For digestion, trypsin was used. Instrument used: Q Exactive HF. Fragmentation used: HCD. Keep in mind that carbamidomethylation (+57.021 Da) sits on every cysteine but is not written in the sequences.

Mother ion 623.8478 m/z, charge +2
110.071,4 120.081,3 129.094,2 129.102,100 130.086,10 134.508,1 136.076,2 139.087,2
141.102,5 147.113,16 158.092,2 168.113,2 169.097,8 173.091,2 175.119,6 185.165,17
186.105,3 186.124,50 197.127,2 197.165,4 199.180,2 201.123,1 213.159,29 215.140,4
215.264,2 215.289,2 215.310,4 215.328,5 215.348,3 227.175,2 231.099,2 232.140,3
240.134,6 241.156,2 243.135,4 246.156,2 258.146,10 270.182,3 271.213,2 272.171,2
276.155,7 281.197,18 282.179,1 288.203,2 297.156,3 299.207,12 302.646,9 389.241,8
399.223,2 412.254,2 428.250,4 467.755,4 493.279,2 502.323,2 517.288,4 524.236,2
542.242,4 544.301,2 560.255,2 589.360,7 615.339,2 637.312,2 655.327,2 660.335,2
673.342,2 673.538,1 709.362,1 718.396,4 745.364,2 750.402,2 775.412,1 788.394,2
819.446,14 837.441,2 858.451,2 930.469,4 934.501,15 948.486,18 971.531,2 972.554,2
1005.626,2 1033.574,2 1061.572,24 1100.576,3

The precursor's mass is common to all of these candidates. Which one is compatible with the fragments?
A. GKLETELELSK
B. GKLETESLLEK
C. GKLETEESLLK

B

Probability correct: 0.99
Fragment assignments: y1-H2O (129.102); y1-NH3 (130.086); y1 (147.113); b2-H2O (168.113); b2-NH3 (169.097); b2 (186.124); int LL-CO (199.180); int SL (201.123); int LE-CO (215.140); int LL (227.175); int ET (231.099); int LE (243.135); y2-H2O (258.146); a3 (271.213); y2 (276.155); b3-H2O (281.197); b3-NH3 (282.179); b3 (299.207); y3 (389.241); b4 (428.250); y4 (502.323); y5 (589.360); precursor-NH3^2 (615.339); y6 (718.396); b7 (745.364); y7 (819.446); b8 (858.451); y8-H2O (930.469); y8 (948.486); b9 (971.531); y9 (1061.572); b10 (1100.576)